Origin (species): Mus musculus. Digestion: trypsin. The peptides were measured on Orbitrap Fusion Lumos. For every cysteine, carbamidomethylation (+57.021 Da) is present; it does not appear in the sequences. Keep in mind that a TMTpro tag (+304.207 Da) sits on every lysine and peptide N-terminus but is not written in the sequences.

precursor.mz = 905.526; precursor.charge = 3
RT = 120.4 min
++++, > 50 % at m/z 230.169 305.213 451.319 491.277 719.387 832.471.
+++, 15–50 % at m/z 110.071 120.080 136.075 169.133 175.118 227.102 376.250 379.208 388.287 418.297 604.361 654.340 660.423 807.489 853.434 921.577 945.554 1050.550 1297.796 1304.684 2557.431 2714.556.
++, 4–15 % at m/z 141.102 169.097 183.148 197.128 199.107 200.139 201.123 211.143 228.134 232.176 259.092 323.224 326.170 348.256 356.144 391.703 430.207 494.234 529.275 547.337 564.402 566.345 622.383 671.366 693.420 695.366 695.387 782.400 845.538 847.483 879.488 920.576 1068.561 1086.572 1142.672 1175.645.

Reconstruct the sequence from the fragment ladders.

The precursor, m/z 905.526 with charge state 3+, has neutral mass 2713.556 Da.

y series, C-terminal end first, starting from the mass of water plus a proton (19.018):
y1 451.319: +432.301 = K(+304.21)
y2 566.345: +115.026 = D
y3 695.387: +129.042 = E
y? 1297.796: +602.409 = a gap, not read here
Final y -> MH+: 1416.77 = a gap, not read here

With a proton (1.007) as the starting point, the b ladder from the N-terminus reads:
b1 376.250: +375.243 = A with the terminal +304.21
b2 491.277: +115.027 = D
b3 604.361: +113.084 = L/I
b4 719.387: +115.026 = D
b5 832.471: +113.084 = L/I
b6 945.554: +113.083 = L/I
b8 1175.645: +230.091 = a mass that would fit E + T, or M + V
b9 1304.684: +129.039 = E

The complement of y 1297.796 lies 113.09 from b 1304.684: L/I

The steps fix ADLDLL<230.091>EL<602.409>EDK, where a mass stands for residues that they leave open. I and L are not distinguished.

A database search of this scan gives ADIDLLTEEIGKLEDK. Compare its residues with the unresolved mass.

230.091: TE, 230.090 by calculation
602.409: GK(tmtpro)L, 602.408 by calculation
Calculated mass 2713.557 Da; observed 2713.556 Da.

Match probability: 0.99
Explained peaks: 719.387 (b4+), 491.277 (b2+), 451.319 (y1+), 832.471 (b5+), 305.213 (intact tag), 945.554 (b6+), 1304.684 (b9+), 376.250 (b1+), 2714.556 (prec+), 604.361 (b3+), 1297.796 (y6+), 566.345 (y2+), 1175.645 (b8+), 348.256 (a1+), 695.387 (y3+)